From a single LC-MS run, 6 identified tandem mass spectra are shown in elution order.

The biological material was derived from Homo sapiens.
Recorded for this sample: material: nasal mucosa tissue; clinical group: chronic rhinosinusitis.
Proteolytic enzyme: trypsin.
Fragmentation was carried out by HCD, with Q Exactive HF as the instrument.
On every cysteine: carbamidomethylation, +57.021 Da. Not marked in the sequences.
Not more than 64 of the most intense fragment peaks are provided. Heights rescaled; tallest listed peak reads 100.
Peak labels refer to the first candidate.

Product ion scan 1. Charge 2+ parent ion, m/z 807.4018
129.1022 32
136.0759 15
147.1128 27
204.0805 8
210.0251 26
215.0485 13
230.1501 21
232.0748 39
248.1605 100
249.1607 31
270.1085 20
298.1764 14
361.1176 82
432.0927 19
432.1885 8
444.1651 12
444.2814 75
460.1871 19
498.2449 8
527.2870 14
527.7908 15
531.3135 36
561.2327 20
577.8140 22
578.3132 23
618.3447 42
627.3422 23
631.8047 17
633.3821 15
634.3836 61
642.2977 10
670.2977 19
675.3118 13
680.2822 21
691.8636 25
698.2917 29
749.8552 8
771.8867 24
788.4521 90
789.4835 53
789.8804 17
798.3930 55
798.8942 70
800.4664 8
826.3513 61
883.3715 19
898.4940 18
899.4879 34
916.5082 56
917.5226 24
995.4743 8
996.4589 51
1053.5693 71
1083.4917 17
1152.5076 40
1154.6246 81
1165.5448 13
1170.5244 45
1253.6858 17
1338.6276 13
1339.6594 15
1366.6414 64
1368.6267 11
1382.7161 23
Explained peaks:
y1 +K: 147.11
y2 +T: 248.16
y4 +PV: 444.28
y5 +S: 531.31
y6 +S: 618.34
y8 +GL: 788.45
y9 +Q: 916.51
y10 +H: 1053.57
y10^2: 527.29
y11 +T: 1154.62
y11^2: 577.81
y12 +V: 1253.69
y12^2: 627.34
y13 +E: 1382.72
y13^2: 691.86
y14^2 +C: 771.89
b2 +AC: 232.07
b3 +E: 361.12
b4 +V: 460.19
b5 +T: 561.23
b6 +H: 698.29
b7 +Q: 826.35
b8 +G: 883.37
b9 +L: 996.46
b10 +S: 1083.49
b11 +S: 1170.52
b13 +PV: 1366.64
y1-18: 129.10
y2-18: 230.15
y9-18: 898.49
y9-17: 899.49
b6-18: 680.28
b11-18: 1152.51
b13-17^2: 675.31
a2: 204.08
a4: 432.19
a6: 670.30
p-18^2: 798.39
p-17^2: 798.89
int PVT: 298.18
y10^2 iso1: 527.79
y11^2 iso1: 578.31
Match: ACEVTHQGLSSPVTK
Confidence: confident, 99%
Error: +0.7 ppm
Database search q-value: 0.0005
Measured neutral mass: 1612.789 Da

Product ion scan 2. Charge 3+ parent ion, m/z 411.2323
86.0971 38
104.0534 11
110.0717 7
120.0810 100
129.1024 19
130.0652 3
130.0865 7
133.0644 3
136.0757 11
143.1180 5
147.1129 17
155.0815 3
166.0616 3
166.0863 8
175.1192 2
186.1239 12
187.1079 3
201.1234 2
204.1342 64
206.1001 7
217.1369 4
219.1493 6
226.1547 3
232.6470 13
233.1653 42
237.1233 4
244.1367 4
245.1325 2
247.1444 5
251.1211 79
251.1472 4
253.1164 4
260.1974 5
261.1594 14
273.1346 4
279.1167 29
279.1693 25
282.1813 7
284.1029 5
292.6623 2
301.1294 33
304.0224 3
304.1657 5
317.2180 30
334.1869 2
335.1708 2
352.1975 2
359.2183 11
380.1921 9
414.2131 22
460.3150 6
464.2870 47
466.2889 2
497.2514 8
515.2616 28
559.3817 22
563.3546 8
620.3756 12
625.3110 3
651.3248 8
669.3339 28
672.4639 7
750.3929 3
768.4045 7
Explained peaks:
y1 +K: 147.11
y2 +G: 204.13
y3 +I: 317.22
y4 +F: 464.29
y4^2: 232.65
y5 +V: 563.35
y5^2: 282.18
y6 +G: 620.38
y7^2 +P: 359.22
y9^2 +LT: 466.29
b2 +YH: 301.13
b3 +L: 414.21
b4 +T: 515.26
b6 +PG: 669.33
b6^2: 335.17
b7 +V: 768.40
y1-18: 129.10
y1-17: 130.09
y2-18: 186.12
y2-17: 187.11
b4-18: 497.25
b6-18: 651.32
b7-18: 750.39
a2: 273.13
int PG: 155.08
int VF-28: 219.15
int FI-28: 233.17
int VF: 247.14
int FI: 261.16
int GVF: 304.17
int HLT-18: 334.19
int HLT: 352.20
Imm-L/I: 86.10
Imm-H: 110.07
Imm-F: 120.08
Imm-Y: 136.08
Match: YHLTPGVFIGK
Confidence: confident, 99%
Error: -0.8 ppm
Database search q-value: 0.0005
Measured neutral mass: 1230.675 Da

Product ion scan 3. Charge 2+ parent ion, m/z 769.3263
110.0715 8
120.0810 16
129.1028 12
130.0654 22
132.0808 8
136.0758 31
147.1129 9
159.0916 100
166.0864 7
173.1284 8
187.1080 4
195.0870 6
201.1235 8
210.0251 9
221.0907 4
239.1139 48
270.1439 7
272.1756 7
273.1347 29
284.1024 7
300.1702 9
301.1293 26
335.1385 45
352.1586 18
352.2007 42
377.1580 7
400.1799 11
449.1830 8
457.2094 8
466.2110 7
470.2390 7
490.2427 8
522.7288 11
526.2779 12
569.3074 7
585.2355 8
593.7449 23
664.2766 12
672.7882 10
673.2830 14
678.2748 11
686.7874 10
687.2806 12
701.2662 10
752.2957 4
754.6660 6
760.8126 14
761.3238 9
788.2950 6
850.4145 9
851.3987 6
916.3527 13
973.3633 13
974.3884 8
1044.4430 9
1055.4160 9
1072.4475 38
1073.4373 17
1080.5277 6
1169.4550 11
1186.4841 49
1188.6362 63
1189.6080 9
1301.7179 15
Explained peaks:
y1 +F: 166.09
y2 +W: 352.16
y3 +N: 466.21
b2 +YG: 221.09
b6: 701.27
b7 +S: 788.30
b8 +Q: 916.35
b9 +G: 973.36
b10 +V: 1072.45
b11 +N: 1186.48
b11^2: 593.74
b12^2 +W: 686.79
y3-17: 449.18
b10-17: 1055.42
b11-17: 1169.46
b11-17^2: 585.24
b12-17^2: 678.27
a10: 1044.44
p-17^2: 760.81
int NW-28: 273.13
int NW: 301.13
Imm-H: 110.07
Imm-F: 120.08
Imm-Y: 136.08
Imm-W: 159.09
Match: YGDNNHSQGVNWF
Confidence: confident, 99%
Error: -0.1 ppm
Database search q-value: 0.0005
Measured neutral mass: 1536.638 Da

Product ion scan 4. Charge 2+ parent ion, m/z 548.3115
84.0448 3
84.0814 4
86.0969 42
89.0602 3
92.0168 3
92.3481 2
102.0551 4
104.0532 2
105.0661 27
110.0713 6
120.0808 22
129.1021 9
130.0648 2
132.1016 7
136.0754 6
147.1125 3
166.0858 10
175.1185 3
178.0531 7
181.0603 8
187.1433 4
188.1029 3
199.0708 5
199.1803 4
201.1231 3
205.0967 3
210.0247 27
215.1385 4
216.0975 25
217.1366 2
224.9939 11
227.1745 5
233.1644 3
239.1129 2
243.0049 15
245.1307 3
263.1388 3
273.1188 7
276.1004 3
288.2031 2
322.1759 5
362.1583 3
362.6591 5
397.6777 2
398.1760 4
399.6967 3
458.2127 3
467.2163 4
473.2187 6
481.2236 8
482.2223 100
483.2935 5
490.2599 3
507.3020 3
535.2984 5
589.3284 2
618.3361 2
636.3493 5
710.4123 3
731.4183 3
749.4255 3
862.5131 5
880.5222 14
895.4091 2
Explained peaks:
y1 +L: 132.10
y4 +HTL: 483.29
y6 +NL: 710.41
y8 +GL: 880.52
b2 +SQ: 216.10
b3 +G: 273.12
y2-18: 227.17
y8-18: 862.51
b2-17: 199.07
a2: 188.10
Imm-Q-17: 84.04
Imm-L/I: 86.10
Imm-H: 110.07
Match: SQGLNLHTLL
Confidence: confident, 98%
Error: +0.0 ppm
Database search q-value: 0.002
Measured neutral mass: 1094.608 Da

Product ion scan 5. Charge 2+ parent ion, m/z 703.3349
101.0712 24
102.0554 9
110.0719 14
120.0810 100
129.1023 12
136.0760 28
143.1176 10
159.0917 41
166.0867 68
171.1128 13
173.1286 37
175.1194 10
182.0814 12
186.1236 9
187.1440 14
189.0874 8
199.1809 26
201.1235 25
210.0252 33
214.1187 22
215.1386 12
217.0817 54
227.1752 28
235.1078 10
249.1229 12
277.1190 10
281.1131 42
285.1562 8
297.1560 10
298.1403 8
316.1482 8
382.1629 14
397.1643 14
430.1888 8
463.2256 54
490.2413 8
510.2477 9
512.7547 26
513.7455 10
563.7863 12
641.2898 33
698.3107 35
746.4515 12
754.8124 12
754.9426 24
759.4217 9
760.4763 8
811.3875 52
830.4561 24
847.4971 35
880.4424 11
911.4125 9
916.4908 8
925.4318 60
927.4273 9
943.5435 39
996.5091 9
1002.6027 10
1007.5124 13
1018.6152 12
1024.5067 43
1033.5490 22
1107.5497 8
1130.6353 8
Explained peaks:
y1 +F: 166.09
y2 +D: 281.11
y3 +T: 382.16
b3 +VCH: 397.16
b4 +L: 510.25
b5 +M: 641.29
b6 +G: 698.31
b7 +I: 811.39
b8 +N: 925.43
b8^2: 463.23
b9 +V: 1024.51
b9^2: 512.75
b10-18: 1107.55
a9: 996.51
int GI-28: 143.12
int GI: 171.11
int VT-28: 173.13
int NV-28: 186.12
int TD-28: 189.09
int VT: 201.12
int NV: 214.12
int TD: 217.08
int GIN: 285.16
int VTD-18: 298.14
int VTD: 316.15
Imm-H: 110.07
Imm-F: 120.08
Match: VCHLMGINVTDF
Confidence: confident, 99%
Error: +1.6 ppm
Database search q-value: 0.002
Measured neutral mass: 1404.655 Da

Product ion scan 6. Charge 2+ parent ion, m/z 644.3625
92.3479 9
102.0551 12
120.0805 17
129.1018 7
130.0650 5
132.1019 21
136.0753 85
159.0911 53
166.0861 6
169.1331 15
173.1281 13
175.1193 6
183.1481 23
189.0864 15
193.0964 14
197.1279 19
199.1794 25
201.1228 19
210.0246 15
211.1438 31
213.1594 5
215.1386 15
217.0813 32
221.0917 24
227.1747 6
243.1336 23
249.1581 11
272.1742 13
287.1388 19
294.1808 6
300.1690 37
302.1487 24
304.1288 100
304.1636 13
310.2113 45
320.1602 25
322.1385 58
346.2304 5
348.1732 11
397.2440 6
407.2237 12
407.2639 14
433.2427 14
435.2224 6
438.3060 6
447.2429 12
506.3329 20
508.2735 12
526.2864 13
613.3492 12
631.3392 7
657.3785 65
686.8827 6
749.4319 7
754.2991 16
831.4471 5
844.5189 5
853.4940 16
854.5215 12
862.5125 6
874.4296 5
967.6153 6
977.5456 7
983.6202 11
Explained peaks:
y1 +L: 132.10
y3 +SE: 348.17
y4 +V: 447.24
y6 +PI: 657.38
y8 +PV: 853.49
b3 +GTY: 322.14
b4 +I: 435.22
b6 +PV: 631.34
y2-18: 243.13
b3-18: 304.13
a4: 407.22
int PVP: 294.18
int IPV: 310.21
int PIVS: 397.24
int IPVP: 407.26
int PVPIV: 506.33
int PIVSE: 526.29
Imm-E: 102.06
Imm-Y: 136.08
Match: GTYIPVPIVSEL
Confidence: confident, 99%
Error: -1.4 ppm
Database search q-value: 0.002
Measured neutral mass: 1286.710 Da